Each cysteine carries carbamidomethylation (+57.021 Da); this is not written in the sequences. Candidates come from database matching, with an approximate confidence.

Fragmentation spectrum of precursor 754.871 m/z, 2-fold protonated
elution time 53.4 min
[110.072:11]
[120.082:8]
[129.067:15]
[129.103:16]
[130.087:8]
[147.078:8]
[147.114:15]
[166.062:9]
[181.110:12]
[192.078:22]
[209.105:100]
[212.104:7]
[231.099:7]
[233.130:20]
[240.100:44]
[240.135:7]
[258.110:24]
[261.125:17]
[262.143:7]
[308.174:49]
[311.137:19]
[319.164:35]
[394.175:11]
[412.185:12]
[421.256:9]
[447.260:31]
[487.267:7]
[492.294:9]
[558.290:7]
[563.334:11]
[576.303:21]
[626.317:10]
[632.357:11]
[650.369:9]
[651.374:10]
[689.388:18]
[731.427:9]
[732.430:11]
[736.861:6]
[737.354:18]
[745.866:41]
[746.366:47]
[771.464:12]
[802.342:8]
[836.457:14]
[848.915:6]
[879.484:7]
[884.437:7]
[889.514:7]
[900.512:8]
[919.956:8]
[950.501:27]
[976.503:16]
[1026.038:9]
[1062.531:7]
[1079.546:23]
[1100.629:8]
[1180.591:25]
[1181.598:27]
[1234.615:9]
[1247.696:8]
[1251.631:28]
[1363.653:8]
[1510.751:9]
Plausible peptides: {"EQATENFLEKGDK": "confident"}
PTMs: none
Molecular formula: C64H101N17O25
Calculated mass: 1507.7155 Da
Protein: Catenin alpha-1 (CTNNA1, P35221)
Observed mass: 1507.727 Da
Residues the ladder does not order: E1-Q2
Fragment assignments:
y1 147.114
y2 262.143
y3 319.164
y4 447.260
y5 576.303
y6 689.388
y7 836.457
y8 950.501
y9 1079.546
y10 1180.591
y11 1251.631
y11^2 626.317
b2 258.110
y1-H2O 129.103
y1-NH3 130.087
y5-H2O 558.290
y11-NH3 1234.615
b2-H2O 240.100
b3-H2O 311.137
b4-H2O 412.185
b7-H2O 802.342
parent-H2O^2 745.866
TE internal 231.099
imm(F) 120.082
parent-H2O^2+i 746.366
y10+i 1181.598
Probably mixed in: PYFSIEPETAIIK, 2+, precursor 754.41. Ions: b2 261.125, b6 737.354, y7 771.464, y8 900.512, y10 1100.629, y11 1247.696

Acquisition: Sample origin: Homo sapiens. Fragmentation | HCD.